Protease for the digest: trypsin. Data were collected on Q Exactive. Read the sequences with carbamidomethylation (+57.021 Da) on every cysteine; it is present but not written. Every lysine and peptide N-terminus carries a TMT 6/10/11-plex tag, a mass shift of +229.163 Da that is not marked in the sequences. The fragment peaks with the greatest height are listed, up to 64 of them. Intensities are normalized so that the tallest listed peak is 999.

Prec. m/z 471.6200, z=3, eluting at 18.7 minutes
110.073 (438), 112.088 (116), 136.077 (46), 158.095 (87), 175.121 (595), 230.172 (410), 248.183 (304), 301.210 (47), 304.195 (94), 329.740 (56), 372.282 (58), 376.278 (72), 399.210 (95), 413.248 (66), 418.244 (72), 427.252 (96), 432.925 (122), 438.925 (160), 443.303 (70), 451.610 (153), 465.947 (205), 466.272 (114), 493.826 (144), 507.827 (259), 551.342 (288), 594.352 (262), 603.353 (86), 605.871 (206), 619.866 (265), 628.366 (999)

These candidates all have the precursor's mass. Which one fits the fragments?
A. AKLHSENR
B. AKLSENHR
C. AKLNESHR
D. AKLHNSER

Answer C: AKLNESHR.

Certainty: very high, 98%
Ion assignments: 175.12 (y1), 110.07 (imm(H)), 230.17 (whole tag), 551.34 (b6 2+), 619.87 (b7 2+), 507.83 (b5 2+), 465.95 (precursor-NH3 3+), 112.09 (imm(R-NH3)), 399.21 (y3), 158.10 (y1-NH3), 443.30 (b4 2+), 329.74 (b2 2+), 301.21 (b1)